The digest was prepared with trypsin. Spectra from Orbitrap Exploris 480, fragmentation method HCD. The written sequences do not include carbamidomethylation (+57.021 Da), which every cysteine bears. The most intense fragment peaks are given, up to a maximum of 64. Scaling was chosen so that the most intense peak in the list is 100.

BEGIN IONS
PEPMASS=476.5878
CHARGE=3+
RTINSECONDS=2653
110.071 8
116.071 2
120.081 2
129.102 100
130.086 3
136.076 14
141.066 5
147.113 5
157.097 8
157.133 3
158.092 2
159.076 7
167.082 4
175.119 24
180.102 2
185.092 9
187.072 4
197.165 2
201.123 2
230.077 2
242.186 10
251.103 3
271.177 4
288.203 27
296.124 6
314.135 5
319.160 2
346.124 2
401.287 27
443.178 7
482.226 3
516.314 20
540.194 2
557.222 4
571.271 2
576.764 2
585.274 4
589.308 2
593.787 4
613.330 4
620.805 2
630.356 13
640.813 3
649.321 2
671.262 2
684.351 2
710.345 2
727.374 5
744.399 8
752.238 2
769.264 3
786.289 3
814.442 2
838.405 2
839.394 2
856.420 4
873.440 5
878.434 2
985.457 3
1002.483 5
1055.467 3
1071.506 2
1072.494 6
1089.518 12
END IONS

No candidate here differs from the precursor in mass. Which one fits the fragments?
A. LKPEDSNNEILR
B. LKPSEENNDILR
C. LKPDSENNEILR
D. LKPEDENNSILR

Pick B, LKPSEENNDILR.

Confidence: 98%
Fragment assignments: 157.10 [int. PS-CO] | 158.09 [y1-NH3] | 167.08 [int. PS-H2O] | 175.12 [y1] | 185.09 [int. PS] | 230.08 [int. ND] | 242.19 [b2] | 271.18 [y2-NH3] | 288.20 [y2] | 296.12 [int. PSE-H2O] | 314.14 [int. PSE] | 346.12 [int. SEE] | 401.29 [y3] | 443.18 [int. PSEE] | 516.31 [y4] | 557.22 [int. PSEEN] | 585.27 [y10-NH3(2+)] | 593.79 [y10(2+)] | 613.33 [y5-NH3] | 630.36 [y5] | 649.32 [y11-NH3(2+)] | 671.26 [int. PSEENN] | 684.35 [b6] | 727.37 [y6-NH3] | 744.40 [y6] | 856.42 [y7-NH3] | 873.44 [y7] | 985.46 [y8-NH3] | 1002.48 [y8] | 1071.51 [y9-H2O] | 1072.49 [y9-NH3] | 1089.52 [y9]